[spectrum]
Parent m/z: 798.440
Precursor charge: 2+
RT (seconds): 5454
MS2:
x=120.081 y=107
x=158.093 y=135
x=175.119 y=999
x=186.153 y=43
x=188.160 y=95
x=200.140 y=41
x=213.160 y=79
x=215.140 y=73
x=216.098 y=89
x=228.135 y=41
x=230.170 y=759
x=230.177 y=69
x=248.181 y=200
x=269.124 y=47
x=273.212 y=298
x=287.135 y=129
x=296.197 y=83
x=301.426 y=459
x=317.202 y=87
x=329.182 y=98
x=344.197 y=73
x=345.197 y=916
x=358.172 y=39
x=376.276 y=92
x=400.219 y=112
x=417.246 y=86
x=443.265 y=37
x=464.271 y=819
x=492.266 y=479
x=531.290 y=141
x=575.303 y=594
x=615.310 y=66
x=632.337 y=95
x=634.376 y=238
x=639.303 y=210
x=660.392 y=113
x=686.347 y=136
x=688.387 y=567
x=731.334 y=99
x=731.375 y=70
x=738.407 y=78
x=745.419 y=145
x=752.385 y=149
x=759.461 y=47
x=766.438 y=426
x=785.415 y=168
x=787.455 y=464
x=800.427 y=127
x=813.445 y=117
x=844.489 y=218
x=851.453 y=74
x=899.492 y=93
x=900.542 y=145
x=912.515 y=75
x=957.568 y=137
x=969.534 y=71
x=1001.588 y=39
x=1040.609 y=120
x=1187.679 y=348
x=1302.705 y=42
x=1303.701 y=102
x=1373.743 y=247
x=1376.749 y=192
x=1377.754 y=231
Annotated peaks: y1 +R at 175.119, y3 +LE at 417.246, y4 +N at 531.290, y5 +T at 632.337, y6 +L at 745.419, y7 +V at 844.489, y8 +I at 957.568, b1 +(+229.16)-D at 345.197, b2 +F at 492.266, b3 +M(+15.99) at 639.303, b4 +I at 752.385, b5 +V at 851.453, y1-NH3 at 158.093, y2-NH3 at 287.135, y3-NH3 at 400.219, y5-NH3 at 615.310, y9-CH4SO at 1040.609, y10-CH4SO at 1187.679, b3-CH4SO at 575.303, b4-CH4SO at 688.387, b5-CH4SO at 787.455, b6-CH4SO at 900.542, b7-CH4SO at 1001.588, a1 at 317.202, a2 at 464.271, p-CH4SO++ at 766.438, int LTN at 329.182, imm F at 120.081, cleaved tag at 230.170
Candidate sequences:
* (+229.16)-DFM(+15.99)IVLTNLER	secure, 99%
Modifications: a TMT 6/10/11-plex tag on the N-terminus and oxidation on M3 | Chemical formula: C68[13C]4H119N16[15N]O21S | Theoretical neutral mass: 1594.8592 Da | Bonds covered: 9 of 10 | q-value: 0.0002 | Protein's organism: Mus musculus | Order not shown by the fragments: L9-E10

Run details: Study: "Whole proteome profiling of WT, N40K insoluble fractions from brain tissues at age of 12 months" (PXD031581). Biological source: Mus musculus. The sample: run type: fraction series; material: hippocampus; time: 12 months of age; extract: RIPA-insoluble fraction (8 M urea, 2% SDS); tmt mix: wild type and N40K transgenic; fraction: 25. Digestion: trypsin. For these measurements the instrument was Q Exactive HF and fragmentation was done by HCD.